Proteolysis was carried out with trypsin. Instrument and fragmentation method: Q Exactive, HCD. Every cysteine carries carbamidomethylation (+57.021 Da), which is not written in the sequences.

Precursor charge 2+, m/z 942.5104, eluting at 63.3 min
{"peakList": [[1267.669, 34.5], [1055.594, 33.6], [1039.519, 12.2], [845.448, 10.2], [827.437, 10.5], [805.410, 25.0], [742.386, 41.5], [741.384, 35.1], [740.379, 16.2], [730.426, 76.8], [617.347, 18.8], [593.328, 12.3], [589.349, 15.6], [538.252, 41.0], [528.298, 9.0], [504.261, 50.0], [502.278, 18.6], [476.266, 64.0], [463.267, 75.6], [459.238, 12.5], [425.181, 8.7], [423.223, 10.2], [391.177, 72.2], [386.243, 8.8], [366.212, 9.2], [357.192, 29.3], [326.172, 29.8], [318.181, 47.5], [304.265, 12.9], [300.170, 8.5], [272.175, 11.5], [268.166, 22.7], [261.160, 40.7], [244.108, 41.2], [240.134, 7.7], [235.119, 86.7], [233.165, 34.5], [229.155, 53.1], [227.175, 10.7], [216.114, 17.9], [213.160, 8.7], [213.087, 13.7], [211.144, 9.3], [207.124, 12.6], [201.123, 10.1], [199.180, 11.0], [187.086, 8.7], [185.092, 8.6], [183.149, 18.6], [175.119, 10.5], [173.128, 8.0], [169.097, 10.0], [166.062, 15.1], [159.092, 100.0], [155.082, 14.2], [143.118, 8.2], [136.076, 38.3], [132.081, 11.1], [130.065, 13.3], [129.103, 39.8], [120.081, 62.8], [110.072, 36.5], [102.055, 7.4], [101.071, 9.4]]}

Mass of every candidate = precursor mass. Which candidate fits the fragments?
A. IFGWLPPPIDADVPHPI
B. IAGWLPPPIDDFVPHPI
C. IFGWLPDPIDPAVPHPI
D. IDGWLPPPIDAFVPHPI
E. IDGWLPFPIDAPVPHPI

IFGWLPDPIDPAVPHPI, choice C.

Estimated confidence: almost certain, 99%
Fragment assignments:
| m/z | ion |
|---|---|
| 110.072 | H immonium |
| 120.081 | F immonium |
| 159.092 | W immonium |
| 169.097 | int PA |
| 185.092 | int PD-CO |
| 207.124 | int PH-CO |
| 211.144 | y2-H2O |
| 213.087 | int PD |
| 216.114 | int GW-CO |
| 229.155 | y2 |
| 233.165 | a2 |
| 235.119 | int PH |
| 244.108 | int GW |
| 261.160 | b2 |
| 268.166 | int PAV |
| 300.170 | b3-H2O |
| 318.181 | b3 |
| 326.172 | int LPD |
| 357.192 | int GWL |
| 366.212 | y3 |
| 391.177 | int FGW |
| 423.223 | int LPDP |
| 463.267 | y4 |
| 476.266 | a4 |
| 502.278 | int PAVPH |
| 504.261 | b4 |
| 528.298 | y10^2+ |
| 538.252 | int PDPID |
| 589.349 | a5 |
| 593.328 | int PIDPAV |
| 617.347 | b5 |
| 730.426 | y7 |
| 827.437 | y8-H2O |
| 845.448 | y8 |
| 1055.594 | y10 |
| 1267.669 | y12 |